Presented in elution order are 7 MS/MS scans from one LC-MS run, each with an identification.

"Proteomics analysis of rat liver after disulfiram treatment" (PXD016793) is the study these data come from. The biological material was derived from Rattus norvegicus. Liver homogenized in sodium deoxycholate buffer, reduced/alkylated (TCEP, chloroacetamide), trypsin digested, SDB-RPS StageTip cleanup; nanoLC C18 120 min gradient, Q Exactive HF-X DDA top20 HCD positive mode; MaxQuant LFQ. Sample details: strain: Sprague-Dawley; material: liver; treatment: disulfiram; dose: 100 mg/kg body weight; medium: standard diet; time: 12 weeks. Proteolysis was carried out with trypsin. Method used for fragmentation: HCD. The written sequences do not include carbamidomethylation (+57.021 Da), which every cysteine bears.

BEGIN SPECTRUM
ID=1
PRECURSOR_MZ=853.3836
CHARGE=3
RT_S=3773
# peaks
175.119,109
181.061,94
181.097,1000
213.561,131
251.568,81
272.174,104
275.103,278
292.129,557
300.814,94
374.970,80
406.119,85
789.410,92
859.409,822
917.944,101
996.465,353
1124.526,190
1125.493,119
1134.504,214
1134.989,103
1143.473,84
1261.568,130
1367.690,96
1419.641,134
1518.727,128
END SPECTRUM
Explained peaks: 175.119 = y1, 272.174 = y2, 859.409 = y8, 996.465 = y9, 1124.526 = y10, 1261.568 = y11, 1419.641 = y13, 1518.727 = y14, 292.129 = b2, 1125.493 = y21-NH3^2+, 275.103 = b2-NH3, 1134.989 = b21-H2O^2+
Likeliest peptide: YQGTDCALMVSAHQHPATACSPR
Certainty: high
Next best: n/a
Matched intensity: 58%
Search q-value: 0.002
From protein: 5-oxoprolinase (Oplah, P97608)

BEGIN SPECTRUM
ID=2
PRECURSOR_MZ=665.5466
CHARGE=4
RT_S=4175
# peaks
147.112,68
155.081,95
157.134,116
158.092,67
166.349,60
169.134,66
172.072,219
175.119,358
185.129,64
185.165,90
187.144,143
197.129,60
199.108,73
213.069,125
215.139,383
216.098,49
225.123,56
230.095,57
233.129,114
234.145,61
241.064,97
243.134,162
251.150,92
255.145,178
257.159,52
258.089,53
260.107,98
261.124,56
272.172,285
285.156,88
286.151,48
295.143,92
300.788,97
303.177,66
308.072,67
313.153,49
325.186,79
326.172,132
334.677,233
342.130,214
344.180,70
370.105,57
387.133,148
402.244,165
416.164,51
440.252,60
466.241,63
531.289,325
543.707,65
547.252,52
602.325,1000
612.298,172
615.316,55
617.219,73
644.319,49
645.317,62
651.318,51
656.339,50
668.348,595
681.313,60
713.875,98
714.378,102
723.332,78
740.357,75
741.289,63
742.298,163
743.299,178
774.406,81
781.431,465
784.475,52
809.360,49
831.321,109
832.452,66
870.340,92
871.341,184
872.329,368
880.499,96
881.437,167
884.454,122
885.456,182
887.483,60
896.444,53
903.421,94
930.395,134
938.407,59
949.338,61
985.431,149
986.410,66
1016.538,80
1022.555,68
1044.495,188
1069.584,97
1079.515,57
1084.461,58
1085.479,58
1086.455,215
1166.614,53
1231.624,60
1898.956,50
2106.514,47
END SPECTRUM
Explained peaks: 175.119 = y1, 303.177 = y2, 402.244 = y3, 531.289 = y4, 668.348 = y5, 334.677 = y5^2+, 781.431 = y6, 880.499 = y7, 713.875 = y12^2+, 258.089 = b2, 387.133 = b3, 949.338 = b8, 543.707 = b9^2+, 617.219 = b10^2+, 158.092 = y1-NH3, 286.151 = y2-NH3, 651.318 = y5-NH3, 656.339 = y11-H2O^2+, 230.095 = a2, 285.156 = internal NAV, 547.252 = internal PYTNA, 714.378 = y12^2+ 13C
Likeliest peptide: CPEM[Oxidation]TDQAHM[Oxidation]PYTNAVIHEVQR
Certainty: very high
Next best: n/a
Matched intensity: 27%
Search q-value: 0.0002

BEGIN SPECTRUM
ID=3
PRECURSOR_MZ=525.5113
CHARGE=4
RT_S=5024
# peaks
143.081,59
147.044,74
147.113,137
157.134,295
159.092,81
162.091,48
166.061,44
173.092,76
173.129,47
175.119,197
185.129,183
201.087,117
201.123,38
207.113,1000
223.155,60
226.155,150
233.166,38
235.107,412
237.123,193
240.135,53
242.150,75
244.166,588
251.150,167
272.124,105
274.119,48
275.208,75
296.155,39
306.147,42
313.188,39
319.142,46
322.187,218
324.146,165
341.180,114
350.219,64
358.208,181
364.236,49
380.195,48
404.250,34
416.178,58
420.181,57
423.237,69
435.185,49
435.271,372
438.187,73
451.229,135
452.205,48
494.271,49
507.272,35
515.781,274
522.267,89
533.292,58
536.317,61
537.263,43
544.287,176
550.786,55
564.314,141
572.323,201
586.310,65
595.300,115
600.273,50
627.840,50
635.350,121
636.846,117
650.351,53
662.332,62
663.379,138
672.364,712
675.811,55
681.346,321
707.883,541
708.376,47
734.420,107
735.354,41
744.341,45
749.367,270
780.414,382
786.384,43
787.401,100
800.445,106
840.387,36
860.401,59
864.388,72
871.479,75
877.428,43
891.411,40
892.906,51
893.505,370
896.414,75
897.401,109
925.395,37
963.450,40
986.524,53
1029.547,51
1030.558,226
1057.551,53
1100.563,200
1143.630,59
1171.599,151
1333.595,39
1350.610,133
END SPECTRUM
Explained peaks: 147.113 = y1, 275.208 = y2, 404.250 = y3, 533.292 = y4, 662.332 = y5, 749.367 = y6, 877.428 = y7, 1350.610 = y11, 675.811 = y11^2+, 744.341 = y12^2+, 185.129 = b2, 860.401 = y7-NH3, 1333.595 = y11-NH3, 157.134 = a2, 159.092 = immonium W
Likeliest peptide: LALQWHPDNFQSEEEKK
Certainty: high
Next best: n/a
Matched intensity: 12%
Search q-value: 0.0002
From protein: DnaJ homolog subfamily C member 3 (Dnajc3, Q9R0T3)

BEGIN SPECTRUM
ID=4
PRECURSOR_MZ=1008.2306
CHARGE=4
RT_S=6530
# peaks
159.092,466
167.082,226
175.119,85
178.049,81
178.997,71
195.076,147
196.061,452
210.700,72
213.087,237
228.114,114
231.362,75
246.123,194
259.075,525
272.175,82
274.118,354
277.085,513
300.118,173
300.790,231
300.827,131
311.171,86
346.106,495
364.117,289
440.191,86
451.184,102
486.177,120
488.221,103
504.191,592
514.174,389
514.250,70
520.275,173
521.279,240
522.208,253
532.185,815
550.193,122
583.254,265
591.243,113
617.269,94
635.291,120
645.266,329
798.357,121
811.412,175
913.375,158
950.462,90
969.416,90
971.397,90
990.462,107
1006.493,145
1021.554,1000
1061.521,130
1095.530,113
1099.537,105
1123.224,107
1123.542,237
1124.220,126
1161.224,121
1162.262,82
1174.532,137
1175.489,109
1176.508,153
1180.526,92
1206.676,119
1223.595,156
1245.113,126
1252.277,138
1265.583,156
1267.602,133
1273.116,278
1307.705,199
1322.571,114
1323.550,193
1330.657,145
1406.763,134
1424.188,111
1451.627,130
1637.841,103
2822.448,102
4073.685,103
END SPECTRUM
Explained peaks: 175.119 = y1, 811.412 = y8, 1021.554 = y10, 1206.676 = y12, 1307.705 = y13, 1406.763 = y14, 1637.841 = y16, 1273.116 = y24^2+, 1099.537 = y31^3+, 1123.224 = y32^3+, 277.085 = b2, 364.117 = b3, 550.193 = b4, 798.357 = b21^3+, 213.087 = b2-CH4SO, 259.075 = b2-H2O, 300.118 = b3-CH4SO, 346.106 = b3-H2O, 532.185 = b4-H2O, 645.266 = b5-H2O, 451.184 = internal ADTY, 159.092 = immonium W
Likeliest peptide: EM[Oxidation]SWIADTYASTIGHYDINAHACVTGKPISQGGIHGR
Certainty: high
Next best: n/a
Matched intensity: 43%
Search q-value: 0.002
From protein: Glutamate dehydrogenase 1, mitochondrial (Glud1, P10860)

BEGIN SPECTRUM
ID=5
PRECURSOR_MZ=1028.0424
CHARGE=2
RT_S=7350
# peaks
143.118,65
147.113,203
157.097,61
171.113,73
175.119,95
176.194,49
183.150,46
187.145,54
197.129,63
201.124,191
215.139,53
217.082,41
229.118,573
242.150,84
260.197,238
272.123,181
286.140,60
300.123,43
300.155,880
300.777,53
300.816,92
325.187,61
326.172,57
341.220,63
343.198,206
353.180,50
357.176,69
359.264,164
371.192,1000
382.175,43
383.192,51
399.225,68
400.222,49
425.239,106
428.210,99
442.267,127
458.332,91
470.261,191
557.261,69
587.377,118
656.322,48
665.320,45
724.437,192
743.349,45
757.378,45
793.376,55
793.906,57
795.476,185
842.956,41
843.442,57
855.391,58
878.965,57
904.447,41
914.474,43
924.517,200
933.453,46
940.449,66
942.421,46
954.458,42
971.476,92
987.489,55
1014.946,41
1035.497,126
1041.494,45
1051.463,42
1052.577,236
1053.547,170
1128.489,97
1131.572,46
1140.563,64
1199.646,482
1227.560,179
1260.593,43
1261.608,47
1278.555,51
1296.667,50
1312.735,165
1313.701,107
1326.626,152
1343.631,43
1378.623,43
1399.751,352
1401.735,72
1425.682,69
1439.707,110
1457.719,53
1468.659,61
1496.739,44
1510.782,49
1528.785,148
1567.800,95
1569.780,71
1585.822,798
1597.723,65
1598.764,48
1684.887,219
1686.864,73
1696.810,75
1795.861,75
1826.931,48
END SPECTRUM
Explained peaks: 147.113 = y1, 260.197 = y2, 359.264 = y3, 458.332 = y4, 587.377 = y5, 724.437 = y6, 795.476 = y7, 924.517 = y8, 1052.577 = y9, 1199.646 = y10, 1312.735 = y11, 1399.751 = y12, 1528.785 = y13, 1585.822 = y14, 1684.887 = y15, 842.956 = y15^2+, 1826.931 = y17, 229.118 = b2, 300.155 = b3, 371.192 = b4, 470.261 = b5, 656.322 = b7, 743.349 = b8, 1131.572 = b11, 1260.593 = b12, 1597.723 = b15, 1696.810 = b16, 1795.861 = b17, 1510.782 = y13-H2O, 1567.800 = y14-H2O, 353.180 = b4-H2O, 201.124 = a2, 343.198 = a4, 442.267 = a5, 143.118 = internal AV-CO, 157.097 = internal VG, 171.113 = internal AV, 217.082 = internal ES, 242.150 = internal AAV, 272.123 = internal EAA, 286.140 = internal VGE, 357.176 = internal AVGE
Likeliest peptide: VEAAVGESLFQEAHEVVLK
Certainty: very high
Next best: n/a
Matched intensity: 68%
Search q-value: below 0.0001
From protein: glutathione transferase (Gstt3, A0A8I6GKZ0)

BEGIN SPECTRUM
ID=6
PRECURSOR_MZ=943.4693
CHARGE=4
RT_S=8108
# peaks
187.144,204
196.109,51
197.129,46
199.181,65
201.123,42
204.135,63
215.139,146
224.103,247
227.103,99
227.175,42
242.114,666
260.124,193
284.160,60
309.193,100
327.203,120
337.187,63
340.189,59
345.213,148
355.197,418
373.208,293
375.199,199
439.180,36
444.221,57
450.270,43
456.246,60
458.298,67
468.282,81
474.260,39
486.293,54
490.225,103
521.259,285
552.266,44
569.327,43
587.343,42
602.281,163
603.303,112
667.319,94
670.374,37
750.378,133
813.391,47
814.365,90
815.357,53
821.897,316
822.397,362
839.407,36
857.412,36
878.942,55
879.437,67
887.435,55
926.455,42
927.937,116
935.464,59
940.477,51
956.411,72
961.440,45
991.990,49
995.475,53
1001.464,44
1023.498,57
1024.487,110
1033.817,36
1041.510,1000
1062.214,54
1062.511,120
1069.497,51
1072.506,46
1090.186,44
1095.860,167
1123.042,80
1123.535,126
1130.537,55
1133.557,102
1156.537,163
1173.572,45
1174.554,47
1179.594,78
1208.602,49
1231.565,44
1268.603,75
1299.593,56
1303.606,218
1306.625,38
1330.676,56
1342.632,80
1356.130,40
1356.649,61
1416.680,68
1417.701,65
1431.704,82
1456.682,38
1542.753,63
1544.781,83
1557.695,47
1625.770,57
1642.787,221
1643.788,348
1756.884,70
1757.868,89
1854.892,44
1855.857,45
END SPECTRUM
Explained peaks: 204.135 = y2, 375.199 = y4, 490.225 = y5, 603.303 = y6, 750.378 = y7, 887.435 = y8, 444.221 = y8^2+, 1041.510 = y10, 521.259 = y10^2+, 1156.537 = y11, 1303.606 = y12, 1416.680 = y13, 1642.787 = y15, 821.897 = y15^2+, 927.937 = y17^2+, 1001.464 = y18^2+, 1299.593 = y23^2+, 1356.130 = y24^2+, 995.475 = y27^3+, 1095.860 = y30^3+, 1133.557 = y31^3+, 260.124 = b3, 373.208 = b4, 486.293 = b5, 587.343 = b6, 926.455 = y9-H2O, 1023.498 = y10-H2O, 1024.487 = y10-NH3, 1625.770 = y15-NH3, 242.114 = b3-H2O, 355.197 = b4-H2O, 468.282 = b5-H2O, 569.327 = b6-H2O, 345.213 = a4, 458.298 = a5, 187.144 = internal TI-CO, 197.129 = internal TI-H2O, 199.181 = internal II-CO, 201.123 = internal SL, 215.139 = internal TI, 227.103 = internal PE, 227.175 = internal II, 340.189 = internal PEI, 439.180 = internal PDPE, 552.266 = internal PDPEI, 602.281 = internal PEIFD, 667.319 = internal PGHFLD, 822.397 = y15^2+ 13C, 1643.788 = y15 13C
Likeliest peptide: GTTIITSLSSVLHDSKEFPDPEIFDPGHFLDGNGK
Certainty: very high
Next best: n/a
Matched intensity: 70%
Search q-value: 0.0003

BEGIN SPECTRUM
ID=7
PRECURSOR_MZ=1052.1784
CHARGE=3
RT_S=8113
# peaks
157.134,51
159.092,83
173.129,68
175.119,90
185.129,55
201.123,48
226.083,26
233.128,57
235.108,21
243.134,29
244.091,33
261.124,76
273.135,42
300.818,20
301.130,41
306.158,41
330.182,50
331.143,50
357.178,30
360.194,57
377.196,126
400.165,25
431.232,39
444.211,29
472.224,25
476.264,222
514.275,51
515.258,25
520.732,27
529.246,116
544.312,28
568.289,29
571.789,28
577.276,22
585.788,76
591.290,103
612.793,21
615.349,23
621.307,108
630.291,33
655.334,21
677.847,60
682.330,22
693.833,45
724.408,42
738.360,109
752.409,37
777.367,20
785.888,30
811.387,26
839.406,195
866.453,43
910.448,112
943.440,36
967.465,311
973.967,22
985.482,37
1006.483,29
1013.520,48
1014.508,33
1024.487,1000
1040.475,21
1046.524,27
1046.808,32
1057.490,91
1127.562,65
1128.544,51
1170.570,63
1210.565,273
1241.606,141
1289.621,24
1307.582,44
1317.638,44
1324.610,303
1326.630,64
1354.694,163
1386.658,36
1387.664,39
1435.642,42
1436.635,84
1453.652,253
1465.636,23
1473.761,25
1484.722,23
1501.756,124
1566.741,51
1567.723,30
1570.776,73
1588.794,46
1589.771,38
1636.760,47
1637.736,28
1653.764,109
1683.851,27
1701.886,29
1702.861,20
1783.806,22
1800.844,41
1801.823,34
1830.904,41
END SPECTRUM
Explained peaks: 175.119 = y1, 306.158 = y2, 377.196 = y3, 476.264 = y4, 591.290 = y5, 738.360 = y6, 839.406 = y7, 910.448 = y8, 967.465 = y9, 1024.487 = y10, 1210.565 = y11, 1324.610 = y12, 1453.652 = y13, 1566.741 = y14, 1653.764 = y15, 1800.844 = y16, 185.129 = b2, 544.312 = b5, 615.349 = b6, 752.409 = b7, 866.453 = b8, 1013.520 = b9, 1127.562 = b10, 1241.606 = b11, 621.307 = b11^2+, 1354.694 = b12, 677.847 = b12^2+, 1501.756 = b13, 1588.794 = b14, 1701.886 = b15, 1830.904 = b16, 1006.483 = y10-H2O, 1307.582 = y12-NH3, 1435.642 = y13-H2O, 1436.635 = y13-NH3, 1783.806 = y16-NH3, 612.793 = b11-NH3^2+, 1484.722 = b13-NH3, 1570.776 = b14-H2O, 785.888 = b14-H2O^2+, 1683.851 = b15-H2O, 157.134 = a2, 724.408 = a7, 1473.761 = a13, 173.129 = internal SI-CO, 201.123 = internal SI, 226.083 = internal EN-H2O, 233.128 = internal PY-CO, 235.108 = internal FS, 243.134 = internal IE, 244.091 = internal EN, 261.124 = internal PY, 273.135 = internal NW-CO, 301.130 = internal NW, 357.178 = internal IEN, 360.194 = internal PYV, 431.232 = internal APYV, 444.211 = internal SIEN, 568.289 = internal PYVAH, 682.330 = internal PYVAHN, 159.092 = immonium W
Likeliest peptide: IAPYVAHNFNNLFSIENWGGATFDVAMR
Certainty: very high
Next best: n/a
Matched intensity: 79%
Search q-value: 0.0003
From protein: Pyruvate carboxylase, mitochondrial (Pc, P52873)